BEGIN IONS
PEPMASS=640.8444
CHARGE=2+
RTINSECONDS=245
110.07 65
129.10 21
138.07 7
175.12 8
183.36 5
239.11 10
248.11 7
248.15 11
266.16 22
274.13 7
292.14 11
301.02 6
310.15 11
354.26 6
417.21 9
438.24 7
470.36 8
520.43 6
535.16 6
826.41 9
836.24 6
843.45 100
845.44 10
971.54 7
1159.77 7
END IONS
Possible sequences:
1. ATHKPMVVQNR	90%
Monoisotopic mass: 1279.6819 Da; Mass error: -6.0 ppm; Explained intensity: 70%; Source protein: Putative 2,5-diketo-D-gluconic acid reductase (NITMOv2_2022, A0A0K2GC65); Protein positions: 169-179; Measured neutral mass: 1279.674 Da
Interpreted peaks: y1 175.12; y3 417.21; y7 843.45; y8 971.54; b3 310.15; b4 438.24; y7-17 826.41; b3-18 292.14; int(TH) 239.11; int(HK) 266.16; imm H 110.07

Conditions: Species: Nitrospira moscoviensis. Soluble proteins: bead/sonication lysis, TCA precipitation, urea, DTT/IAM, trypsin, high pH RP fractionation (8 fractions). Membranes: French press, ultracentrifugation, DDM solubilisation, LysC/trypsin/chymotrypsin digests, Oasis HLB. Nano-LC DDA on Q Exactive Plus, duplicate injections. Experimental condition: run type: fraction series; strain: M-1; genome: NZ_CP011801.1; material: cells; medium: NOB mineral salts medium with nitrite; setting: membrane bioreactor, steady state; extract: soluble protein fraction, high pH reversed-phase fractionated; fraction: high pH fraction 3. Enzyme: trypsin.